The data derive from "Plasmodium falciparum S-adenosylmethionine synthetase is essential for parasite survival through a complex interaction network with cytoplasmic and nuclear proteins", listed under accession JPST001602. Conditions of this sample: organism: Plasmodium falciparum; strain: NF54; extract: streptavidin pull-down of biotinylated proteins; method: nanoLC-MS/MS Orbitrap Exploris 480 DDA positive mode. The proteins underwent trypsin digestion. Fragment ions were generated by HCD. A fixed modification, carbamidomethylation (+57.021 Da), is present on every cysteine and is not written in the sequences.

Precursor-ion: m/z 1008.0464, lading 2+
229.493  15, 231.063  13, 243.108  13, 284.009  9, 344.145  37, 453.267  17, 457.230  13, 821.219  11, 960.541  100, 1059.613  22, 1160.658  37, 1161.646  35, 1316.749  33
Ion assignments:
b2: 231.063
int. NQ: 243.108
b3: 344.145
b4: 457.230
y8: 960.541
y9: 1059.613
y10: 1160.658
y12: 1316.749
Ranked matches:
1. DDILNQGVTVPEILDFVK (probable, 90%)
Modifications: none
Elemental formula: C91H147N21O30
Monoisotopic mass: 2014.0623 Da
Precursor mass error: +7.9 ppm
Intensity explained: 75%
Bonds covered: 7 of 17
Residues whose order the peaks leave open: N5-Q6, G7-V8, P11-K18